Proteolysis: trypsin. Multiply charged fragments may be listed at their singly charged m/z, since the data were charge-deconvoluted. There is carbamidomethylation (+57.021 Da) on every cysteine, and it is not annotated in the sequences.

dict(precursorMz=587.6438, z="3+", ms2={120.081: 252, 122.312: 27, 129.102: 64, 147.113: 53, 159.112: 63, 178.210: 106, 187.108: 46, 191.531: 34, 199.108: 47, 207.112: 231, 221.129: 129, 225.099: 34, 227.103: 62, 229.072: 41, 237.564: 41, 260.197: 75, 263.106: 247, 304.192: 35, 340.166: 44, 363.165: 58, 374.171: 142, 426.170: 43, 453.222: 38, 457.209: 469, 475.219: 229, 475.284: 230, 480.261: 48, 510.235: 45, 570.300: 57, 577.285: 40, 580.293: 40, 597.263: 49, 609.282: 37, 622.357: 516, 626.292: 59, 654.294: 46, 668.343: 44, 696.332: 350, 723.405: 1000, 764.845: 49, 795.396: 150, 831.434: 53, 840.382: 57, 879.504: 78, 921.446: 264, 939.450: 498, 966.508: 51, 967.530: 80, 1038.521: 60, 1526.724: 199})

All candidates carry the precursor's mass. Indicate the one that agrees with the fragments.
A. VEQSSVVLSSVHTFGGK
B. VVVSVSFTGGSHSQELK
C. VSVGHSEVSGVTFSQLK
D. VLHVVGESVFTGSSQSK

C = VSVGHSEVSGVTFSQLK. b and y ion matches: 2 for A, 3 for B, 13 for C and 2 for D.

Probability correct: 0.99
Annotation: {"immonium F": 120.081, "y1-H2O": 129.102, "y1": 147.113, "a2": 159.112, "b2": 187.108, "HS internal": 225.099, "y2": 260.197, "FSQ internal": 363.165, "y4": 475.284, "b5": 480.261, "y5": 622.357, "b7": 696.332, "y6": 723.405, "b8": 795.396, "y16++": 831.434, "y8": 879.504, "b10-H2O": 921.446, "b10": 939.450, "b11": 1038.521}